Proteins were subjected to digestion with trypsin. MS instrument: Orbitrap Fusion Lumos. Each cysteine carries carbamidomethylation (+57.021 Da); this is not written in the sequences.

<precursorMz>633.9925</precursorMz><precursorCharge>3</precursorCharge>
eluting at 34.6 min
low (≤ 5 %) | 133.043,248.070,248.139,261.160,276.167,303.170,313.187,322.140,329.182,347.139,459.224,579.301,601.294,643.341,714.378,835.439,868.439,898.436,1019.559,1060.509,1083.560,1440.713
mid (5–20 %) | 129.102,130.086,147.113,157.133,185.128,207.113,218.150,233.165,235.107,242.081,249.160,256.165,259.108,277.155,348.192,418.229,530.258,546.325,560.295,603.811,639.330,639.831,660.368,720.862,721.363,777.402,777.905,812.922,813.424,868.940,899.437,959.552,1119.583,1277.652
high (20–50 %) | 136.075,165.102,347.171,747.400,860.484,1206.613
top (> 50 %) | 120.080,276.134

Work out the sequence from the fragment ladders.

The uncharged mass of the precursor at m/z 633.9925 (3+) is 1898.956 Da.

y ions in order from the C-terminus, measured from water plus a proton (19.018):
y1 147.113: +128.095 = K
y2 218.150: +71.037 = A
y4 418.229: +200.079 = possibly A + E (order not shown)
y5 546.325: +128.096 = K
y6 660.368: +114.043 = N
y7 747.400: +87.032 = S
y8 860.484: +113.084 = L/I
y9 959.552: +99.068 = V
y10 1119.583: +160.031 = C(+57.02)
y11 1206.613: +87.030 = S
y12 1277.652: +71.039 = A
y13 1440.713: +163.061 = Y
MH+ - last y ion: 459.25 = unidentified residues

For the b series, read from the N-terminus and start from a proton (1.007):
b2 276.134: +275.127 = possibly F + Q, or K + M(+15.99) (order not shown)
b3 347.171: +71.037 = A

From b 347.171, y 1440.713 and the neutral mass: 113.09 = L/I

Together the steps give <275.127>ALYASCVLSNK<200.079>AK, with each open stretch written as its mass. Any L could be I.

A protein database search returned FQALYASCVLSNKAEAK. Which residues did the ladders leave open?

Gap 275.127 -> FQ (275.127)
Gap 200.079 -> AE (200.080)
Total: 1898.956 Da calculated, 1898.956 Da from the precursor.

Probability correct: 99%
Annotation:
* 147.113 = y1
* 218.150 = y2
* 418.229 = y4
* 546.325 = y5
* 660.368 = y6
* 747.400 = y7
* 860.484 = y8
* 959.552 = y9
* 1119.583 = y10
* 560.295 = y10 2+
* 1206.613 = y11
* 603.811 = y11 2+
* 1277.652 = y12
* 639.330 = y12 2+
* 1440.713 = y13
* 720.862 = y13 2+
* 812.922 = y15 2+
* 276.134 = b2
* 347.171 = b3
* 129.102 = y1-H2O
* 130.086 = y1-NH3
* 329.182 = y3-H2O
* 643.341 = y6-NH3
* 259.108 = b2-NH3
* 248.139 = a2
* 157.133 = int AL-CO
* 185.128 = int AL
* 207.113 = int YA-CO
* 235.107 = int YA
* 248.070 = int SC
* 249.160 = int LY-CO
* 277.155 = int LY
* 313.187 = int QAL
* 322.140 = int YAS
* 347.139 = int SCV
* 348.192 = int ALY
* 120.080 = F immonium
* 133.043 = C(cam) immonium
* 136.075 = Y immonium
* 639.831 = y12 2+ M+1
* 721.363 = y13 2+ M+1
* 813.424 = y15 2+ M+1